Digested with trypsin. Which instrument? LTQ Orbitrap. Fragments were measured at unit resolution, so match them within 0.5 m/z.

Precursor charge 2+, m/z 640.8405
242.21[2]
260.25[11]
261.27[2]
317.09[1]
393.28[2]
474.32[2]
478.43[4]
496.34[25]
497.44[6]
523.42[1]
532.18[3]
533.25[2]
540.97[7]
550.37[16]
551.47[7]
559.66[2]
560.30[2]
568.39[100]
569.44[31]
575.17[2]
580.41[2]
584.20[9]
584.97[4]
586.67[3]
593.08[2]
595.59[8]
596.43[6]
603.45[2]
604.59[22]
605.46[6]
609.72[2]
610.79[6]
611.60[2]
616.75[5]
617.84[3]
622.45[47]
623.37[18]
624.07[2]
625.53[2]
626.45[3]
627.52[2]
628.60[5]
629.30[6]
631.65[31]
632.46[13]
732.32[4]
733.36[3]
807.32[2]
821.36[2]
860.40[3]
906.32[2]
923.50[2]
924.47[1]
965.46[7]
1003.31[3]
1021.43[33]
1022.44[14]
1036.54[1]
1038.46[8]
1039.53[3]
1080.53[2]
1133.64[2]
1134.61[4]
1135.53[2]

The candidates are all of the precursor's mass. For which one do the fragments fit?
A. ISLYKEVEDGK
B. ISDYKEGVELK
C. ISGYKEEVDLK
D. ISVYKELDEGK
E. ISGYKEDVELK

C, i.e. ISGYKEEVDLK. b and y ions with a match: 5 for A, 7 for B, 12 for C, 5 for D and 9 for E.

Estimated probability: 0.99
Interpreted peaks:
- 1021.43: b9+
- 631.65: precursor-H2O++
- 1022.44: b9+ M+1
- 260.25: y2+
- 584.20: y10++
- 540.97: y9++
- 732.32: y6+
- 1134.61: b10+
- 860.40: y7+
- 906.32: b8+
- 807.32: b7+
- 603.45: y5+
- 1135.53: b10+ M+1
- 474.32: y4+